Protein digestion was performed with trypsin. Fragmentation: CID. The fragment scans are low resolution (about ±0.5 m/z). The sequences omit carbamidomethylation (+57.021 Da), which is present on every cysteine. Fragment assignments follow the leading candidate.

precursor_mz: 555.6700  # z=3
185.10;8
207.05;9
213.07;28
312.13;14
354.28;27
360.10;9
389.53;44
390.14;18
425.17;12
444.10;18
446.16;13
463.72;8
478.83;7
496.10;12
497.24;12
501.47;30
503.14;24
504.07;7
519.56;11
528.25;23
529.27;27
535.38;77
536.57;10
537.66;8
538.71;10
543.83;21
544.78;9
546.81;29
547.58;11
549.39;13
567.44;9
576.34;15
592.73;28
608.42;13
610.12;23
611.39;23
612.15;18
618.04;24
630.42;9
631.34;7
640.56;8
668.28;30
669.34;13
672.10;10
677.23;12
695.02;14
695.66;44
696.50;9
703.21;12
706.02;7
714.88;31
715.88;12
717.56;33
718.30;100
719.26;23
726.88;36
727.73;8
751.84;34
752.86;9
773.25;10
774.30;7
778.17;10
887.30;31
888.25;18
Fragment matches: 672.10 = y(6), 773.25 = y(7), 887.30 = y(8), 444.10 = y(8)(2+), 528.25 = y(10)(2+), 677.23 = y(13)(2+), 726.88 = y(14)(2+), 213.07 = b(2), 312.13 = b(3), 425.17 = b(4), 496.10 = b(5), 610.12 = b(6), 778.17 = b(8), 389.53 = b(8)(2+), 497.24 = b(10)(2+), 703.21 = b(14)(2+), 185.10 = a(2), 888.25 = y(8) M+1
Potential peptides:
  VLVIANPANTN(deam)ALILK - probable, 90%
Explained intensity: 27%
Backbone bonds with an ion: 9 of 15
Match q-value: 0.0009
Measured neutral mass: 1663.988 Da
Order taken from the database: V1-L2, P7-A8, N11-I14, L15-K16